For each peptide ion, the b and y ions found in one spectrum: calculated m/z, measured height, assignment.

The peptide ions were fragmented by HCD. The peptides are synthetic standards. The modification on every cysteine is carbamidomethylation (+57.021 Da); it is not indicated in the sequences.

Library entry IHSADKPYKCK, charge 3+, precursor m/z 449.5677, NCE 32
251.150	1000 b2
548.776	894 y9^2
695.354	862 y5
307.143	598 y2
348.181	562 y5^2
147.113	314 y1
598.302	301 y4
617.306	284 y10^2
435.238	247 y3
524.246	118 b5
338.182	110 b3
469.742	99 y7^2
505.260	94 y8^2
823.449	80 y6
938.476	71 y7
1096.546	41 y9
1009.514	39 y8
652.341	38 b6
409.219	33 b4
600.795	32 b10^2

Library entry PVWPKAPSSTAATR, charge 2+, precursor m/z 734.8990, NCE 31
1086.590	1000 y11
636.838	594 y12^2
790.405	545 y8
197.128	380 b2
543.799	344 y11^2
861.442	278 y9
383.208	266 b3
495.272	124 y10^2
989.537	101 y10
679.393	68 b6
1272.670	67 y12
175.119	56 y1
686.373	45 y13^2
693.353	29 y7
480.261	28 b4
608.355	24 b5
1193.631	15 b12
395.706	14 y8^2
431.225	10 y9^2

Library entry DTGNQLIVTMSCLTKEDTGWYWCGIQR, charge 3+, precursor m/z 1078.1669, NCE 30
1246.064	1000 y20^2
1302.606	946 y21^2
1196.530	684 y19^2
819.393	587 y6
982.456	445 y7
516.205	376 b5
1326.605	368 y10
1080.485	347 y17^2
633.314	345 y5
629.289	340 b6
1225.557	311 y9
1359.148	310 y22^2
388.146	280 b4
175.119	236 y1
1570.674	214 y12
1146.006	214 y18^2
742.373	209 b7
217.082	208 b2
1036.969	200 y16^2
1441.632	183 y11
1168.536	166 y8
303.178	161 y2
1423.177	63 y23^2
956.954	62 y15^2
849.888	58 y13^2
1698.769	58 y13
1073.530	55 b10
841.441	37 b8

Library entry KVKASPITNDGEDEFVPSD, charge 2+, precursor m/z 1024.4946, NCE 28
318.130	1000 y3
865.933	491 b16^2
1730.859	291 b16
816.399	234 b15^2
742.865	89 b14^2
221.077	60 y2
417.198	60 y4
724.472	50 b7
1631.791	46 b15
1054.589	44 b10
957.976	35 b18^2
514.335	33 b5
678.344	32 b13^2
1355.680	29 b13
825.519	26 b8
914.460	25 b17^2
1484.723	20 b14
1240.653	18 b12
939.562	15 b9
427.303	13 b4
228.171	11 b2

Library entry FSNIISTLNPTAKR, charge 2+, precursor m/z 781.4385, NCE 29
987.558	1000 y9
1100.642	771 y10
349.151	464 b3
462.235	405 b4
686.394	243 y6
900.526	229 y8
572.352	227 y5
799.478	143 y7
175.119	142 y1
575.319	110 b5
664.388	93 y12^2
763.398	87 b7
1213.726	83 y11
707.904	81 y13^2
550.825	80 y10^2
607.367	50 y11^2
235.108	46 b2
662.351	27 b6
1259.663	24 b12
374.251	22 y3

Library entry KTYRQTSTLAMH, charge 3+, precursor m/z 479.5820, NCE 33
156.077	1000 y1
389.714	260 b6^2
654.822	109 y11^2
287.117	74 y2
604.298	56 y10^2
358.154	43 y3
540.296	30 b9^2
471.238	24 y4
575.814	22 b10^2
572.286	17 y5
522.766	13 y9^2
1150.621	10 b10
778.421	9 b6
483.754	8 b8^2
433.230	7 b7^2

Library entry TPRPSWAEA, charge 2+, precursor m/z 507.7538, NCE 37
796.410	1000 b7
725.373	876 b6
539.294	326 b5
355.209	181 b3
925.453	156 b8
363.190	122 b6^2
398.709	85 b7^2
219.098	69 y2
816.400	35 y7
913.453	30 y8
463.230	18 b8^2
452.262	18 b4
290.135	11 y3

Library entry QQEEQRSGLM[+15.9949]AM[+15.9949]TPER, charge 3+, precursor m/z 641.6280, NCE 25
833.880	1000 y14^2
704.837	672 y12^2
769.359	624 y13^2
720.334	558 y6
640.808	395 y11^2
867.370	320 y7
649.297	312 y5
502.262	312 y4
434.189	288 y7^2
401.214	258 y3
257.124	181 b2
360.671	113 y6^2
490.731	96 y8^2
562.757	85 y10^2
175.119	64 y1
515.210	61 b4
897.909	60 y15^2
325.152	35 y5^2
1037.475	27 y9
519.241	21 y9^2

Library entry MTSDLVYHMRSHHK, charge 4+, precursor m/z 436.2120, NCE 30
548.267	1000 y8^2
711.857	822 y11^2
597.801	708 y9^2
654.343	574 y10^2
755.373	381 y12^2
466.735	362 y7^2
284.172	259 y2
147.113	242 y1
233.095	159 b2
932.463	141 y7
795.404	126 y6
1095.526	90 y8
503.918	83 y12^3
398.206	47 y6^2
435.154	43 b4
664.364	32 y5

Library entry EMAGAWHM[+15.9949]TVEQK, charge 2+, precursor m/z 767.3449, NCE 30
888.424	1000 y7
275.171	876 y2
261.090	742 b2
637.303	713 y11^2
147.113	653 y1
1074.504	556 y8
404.214	541 y3
751.365	442 y6
1259.518	368 b11
783.324	362 b7
604.330	359 y5
601.785	332 y10^2
460.186	306 b5
1273.599	277 y11
1202.562	264 y10
503.282	248 y4
1130.476	196 b10
573.274	187 y9^2
537.755	186 y8^2
389.149	182 b4
646.265	173 b6
930.360	163 b8
1031.407	158 b9
1145.541	138 y9
702.824	135 y12^2
444.716	135 y7^2
1387.577	60 b12
332.127	59 b3

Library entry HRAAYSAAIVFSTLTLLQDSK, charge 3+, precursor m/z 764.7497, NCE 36
828.411	1000 b8
414.709	984 b8^2
941.495	624 b9
379.191	624 b7^2
471.251	431 b9^2
147.113	418 y1
804.446	398 y7
590.314	328 y5
1040.564	254 b10
1105.610	251 y10
477.230	153 y4
757.374	143 b7
234.145	135 y2
343.672	121 b6^2
520.785	108 b10^2
703.398	94 y6
349.172	91 y3

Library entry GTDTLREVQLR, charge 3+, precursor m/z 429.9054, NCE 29
565.320	1000 y9^2
507.806	423 y8^2
457.283	97 y7^2
159.076	75 b2
416.262	54 y3
175.119	47 y1
400.741	46 y6^2
644.373	38 y5
515.330	25 y4
288.203	22 y2
615.844	11 y10^2
773.379	6 b7
274.103	2 b3

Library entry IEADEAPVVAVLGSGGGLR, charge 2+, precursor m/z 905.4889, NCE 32
1181.700	1000 y13
886.510	290 y10
243.134	223 b2
603.321	217 y7
716.405	184 y8
985.579	180 y11
1252.737	166 y14
815.473	139 y9
429.198	95 b4
314.171	94 b3
1381.780	57 y15
629.278	55 b6
1567.844	49 y17
558.241	48 b5
1084.647	46 y12
1496.807	40 y16
546.299	39 y6
459.267	38 y5
175.119	30 y1
591.354	18 y13^2
825.399	15 b8
402.246	10 y4
726.330	10 b7
924.467	9 b9
345.224	7 y3
1094.573	6 b11
995.504	6 b10
288.203	5 y2